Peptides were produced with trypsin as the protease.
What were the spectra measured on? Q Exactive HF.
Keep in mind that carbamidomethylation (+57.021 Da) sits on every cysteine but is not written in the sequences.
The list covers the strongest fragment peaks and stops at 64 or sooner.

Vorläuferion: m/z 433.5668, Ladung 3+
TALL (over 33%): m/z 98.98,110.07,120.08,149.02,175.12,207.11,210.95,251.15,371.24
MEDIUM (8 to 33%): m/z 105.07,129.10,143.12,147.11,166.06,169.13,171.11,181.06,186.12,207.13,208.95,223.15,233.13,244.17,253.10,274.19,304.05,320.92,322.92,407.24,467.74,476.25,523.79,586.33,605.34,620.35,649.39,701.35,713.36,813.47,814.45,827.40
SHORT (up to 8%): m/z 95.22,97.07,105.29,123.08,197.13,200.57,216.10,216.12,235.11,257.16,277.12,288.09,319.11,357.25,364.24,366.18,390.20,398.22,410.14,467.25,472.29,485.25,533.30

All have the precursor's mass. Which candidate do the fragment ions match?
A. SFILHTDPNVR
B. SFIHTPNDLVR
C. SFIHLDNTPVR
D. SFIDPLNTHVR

Selected: C, SFIHLDNTPVR. The counts of b and y ions that match are 5 for A, 6 for B, 13 for C and 4 for D.

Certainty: 99%
Identified fragments: y(1) (175.12), y(2) (274.19), y(3) (371.24), y(3)++ (186.12), y(4) (472.29), y(5) (586.33), y(6) (701.35), y(7) (814.45), y(8)++ (476.25), b(2) (235.11), b(4) (485.25), b(6) (713.36), b(7) (827.40), y(2)-NH3 (257.16), y(8)-NH3++ (467.74), y(9)-H2O++ (523.79), a(2) (207.11), PV-CO internal (169.13), PV internal (197.13), NT internal (216.10), IH-CO internal (223.15), IH internal (251.15), IHL internal (364.24), HLD internal (366.18), FIH internal (398.22), imm. H (110.07), imm. F (120.08)